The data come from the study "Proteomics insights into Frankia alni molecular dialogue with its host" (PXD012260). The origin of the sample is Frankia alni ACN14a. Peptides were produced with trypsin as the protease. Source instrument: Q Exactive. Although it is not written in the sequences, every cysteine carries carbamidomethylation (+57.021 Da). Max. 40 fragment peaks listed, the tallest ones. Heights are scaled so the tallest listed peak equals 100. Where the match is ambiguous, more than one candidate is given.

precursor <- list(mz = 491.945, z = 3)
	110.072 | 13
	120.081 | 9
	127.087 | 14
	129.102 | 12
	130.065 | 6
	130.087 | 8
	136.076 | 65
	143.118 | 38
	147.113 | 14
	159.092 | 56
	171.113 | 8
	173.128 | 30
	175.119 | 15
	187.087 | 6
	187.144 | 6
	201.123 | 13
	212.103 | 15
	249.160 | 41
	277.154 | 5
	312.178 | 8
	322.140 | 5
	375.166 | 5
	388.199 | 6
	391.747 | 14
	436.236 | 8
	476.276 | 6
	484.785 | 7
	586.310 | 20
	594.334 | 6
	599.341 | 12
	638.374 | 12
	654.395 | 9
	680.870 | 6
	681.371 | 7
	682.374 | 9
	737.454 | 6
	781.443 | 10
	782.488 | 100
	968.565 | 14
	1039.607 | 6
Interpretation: IYGTAWPTRPALK
ID confidence: 0.99
Not ruled out: none in contention
Formula: C70H108N18O17; Share of listed intensity explained: 58%; Bond coverage: 6 of 12; Neutral mass: 1472.813 Da
Marked peaks:
	110.072 | 13 = ?
	120.081 | 9 = ?
	127.087 | 14 = ?
	129.102 | 12 = y1-H2O
	130.065 | 6 = ?
	130.087 | 8 = y1-NH3
	136.076 | 65 = imm Y
	143.118 | 38 = ?
	147.113 | 14 = y1
	159.092 | 56 = imm W
	171.113 | 8 = ?
	173.128 | 30 = ?
	175.119 | 15 = ?
	187.087 | 6 = ?
	187.144 | 6 = ?
	201.123 | 13 = ?
	212.103 | 15 = ?
	249.160 | 41 = a2
	277.154 | 5 = b2
	312.178 | 8 = ?
	322.140 | 5 = internal YGT
	375.166 | 5 = ?
	388.199 | 6 = ?
	391.747 | 14 = y7²⁺
	436.236 | 8 = ?
	476.276 | 6 = y8-NH3²⁺
	484.785 | 7 = y8²⁺
	586.310 | 20 = ?
	594.334 | 6 = ?
	599.341 | 12 = y11²⁺
	638.374 | 12 = ?
	654.395 | 9 = ?
	680.870 | 6 = y12²⁺
	681.371 | 7 = y12²⁺ iso1
	682.374 | 9 = ?
	737.454 | 6 = ?
	781.443 | 10 = ?
	782.488 | 100 = y7
	968.565 | 14 = y8
	1039.607 | 6 = y9